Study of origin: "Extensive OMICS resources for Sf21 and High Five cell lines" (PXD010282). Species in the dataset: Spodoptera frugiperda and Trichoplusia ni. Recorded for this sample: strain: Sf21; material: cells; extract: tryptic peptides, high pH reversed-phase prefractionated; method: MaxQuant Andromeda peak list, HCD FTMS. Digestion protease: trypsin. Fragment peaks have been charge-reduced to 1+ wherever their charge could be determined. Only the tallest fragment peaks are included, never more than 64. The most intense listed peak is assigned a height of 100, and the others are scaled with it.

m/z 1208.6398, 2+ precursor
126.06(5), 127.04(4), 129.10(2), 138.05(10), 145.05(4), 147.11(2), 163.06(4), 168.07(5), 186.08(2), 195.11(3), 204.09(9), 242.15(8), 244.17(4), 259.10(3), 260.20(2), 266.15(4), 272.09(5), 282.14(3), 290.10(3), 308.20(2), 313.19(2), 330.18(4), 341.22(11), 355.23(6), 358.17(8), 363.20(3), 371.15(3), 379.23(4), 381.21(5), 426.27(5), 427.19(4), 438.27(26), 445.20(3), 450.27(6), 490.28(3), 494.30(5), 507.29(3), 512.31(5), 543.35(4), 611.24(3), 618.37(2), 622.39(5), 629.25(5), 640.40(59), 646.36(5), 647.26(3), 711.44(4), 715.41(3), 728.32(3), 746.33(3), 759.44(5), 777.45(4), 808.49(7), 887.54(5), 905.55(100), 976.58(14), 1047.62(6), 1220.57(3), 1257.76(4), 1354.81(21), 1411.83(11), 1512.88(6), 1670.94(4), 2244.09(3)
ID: SDSVSGGGVSATGPPLAAPPAPPSVLK [almost certain]
Mods: none; Chemical formula: C106H174N28O36; Calculated monoisotopic mass: 2415.2646 Da; Explained intensity: 66%; Bond coverage: 16 of 26; Observed mass: 2415.265 Da
Ions assigned:
126.06(5) n/a, 127.04(4) n/a, 129.10(2) y(1)-H2O, 138.05(10) n/a, 145.05(4) n/a, 147.11(2) y(1), 163.06(4) n/a, 168.07(5) n/a, 186.08(2) n/a, 195.11(3) internal-PP, 204.09(9) n/a, 242.15(8) n/a, 244.17(4) n/a, 259.10(3) internal-SGGG, 260.20(2) y(2), 266.15(4) internal-APP, 272.09(5) b(3)-H2O, 282.14(3) internal-PPS, 290.10(3) b(3), 308.20(2) internal-PPL, 313.19(2) n/a, 330.18(4) n/a, 341.22(11) n/a, 355.23(6) n/a, 358.17(8) n/a, 363.20(3) internal-PPAP, 371.15(3) b(4)-H2O, 379.23(4) internal-PPLA, 381.21(5) internal-PPSV, 426.27(5) n/a, 427.19(4) n/a, 438.27(26) n/a, 445.20(3) n/a, 450.27(6) internal-PPLAA, 490.28(3) n/a, 494.30(5) internal-PPSVL, 507.29(3) n/a, 512.31(5) n/a, 543.35(4) y(5), 611.24(3) n/a, 618.37(2) n/a, 622.39(5) y(6)-H2O, 629.25(5) b(8)-H2O, 640.40(59) y(6), 646.36(5) n/a, 647.26(3) b(8), 711.44(4) y(7), 715.41(3) n/a, 728.32(3) b(9)-H2O, 746.33(3) b(9), 759.44(5) n/a, 777.45(4) n/a, 808.49(7) y(8), 887.54(5) y(9)-H2O, 905.55(100) y(9), 976.58(14) y(10), 1047.62(6) y(11), 1220.57(3) n/a, 1257.76(4) y(13), 1354.81(21) y(14), 1411.83(11) y(15), 1512.88(6) y(16), 1670.94(4) y(18), 2244.09(3) n/a